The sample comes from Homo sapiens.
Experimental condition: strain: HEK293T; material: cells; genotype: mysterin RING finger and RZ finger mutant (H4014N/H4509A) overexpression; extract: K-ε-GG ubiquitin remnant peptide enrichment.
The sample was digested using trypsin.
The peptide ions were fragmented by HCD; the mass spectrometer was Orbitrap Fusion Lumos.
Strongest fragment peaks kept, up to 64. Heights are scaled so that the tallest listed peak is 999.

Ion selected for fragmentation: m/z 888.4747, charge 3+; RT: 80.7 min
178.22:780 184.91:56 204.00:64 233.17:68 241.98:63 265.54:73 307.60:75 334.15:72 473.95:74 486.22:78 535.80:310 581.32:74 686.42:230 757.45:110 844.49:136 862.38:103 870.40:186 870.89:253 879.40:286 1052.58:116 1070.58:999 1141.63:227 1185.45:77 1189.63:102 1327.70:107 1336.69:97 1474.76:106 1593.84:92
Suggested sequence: ESKKEDLVFIFWAPESAPLK(+114.04)SK (0.90)
Mods: a diglycine remnant of ubiquitin on K20
Theoretical neutral mass: 2662.4007 Da
Precursor mass error: +0.6 ppm
Intensity explained: 54%
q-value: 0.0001
Precursor neutral mass: 2662.402 Da
Labelled peaks: 334.15 -> int FW, 535.80 -> y9 2+, 686.42 -> y5, 757.45 -> y6, 844.49 -> y7, 1052.58 -> y9-H2O, 1070.58 -> y9, 1141.63 -> y10, 1189.63 -> b10, 1327.70 -> y11, 1336.69 -> b11, 1474.76 -> y12, 1593.84 -> b13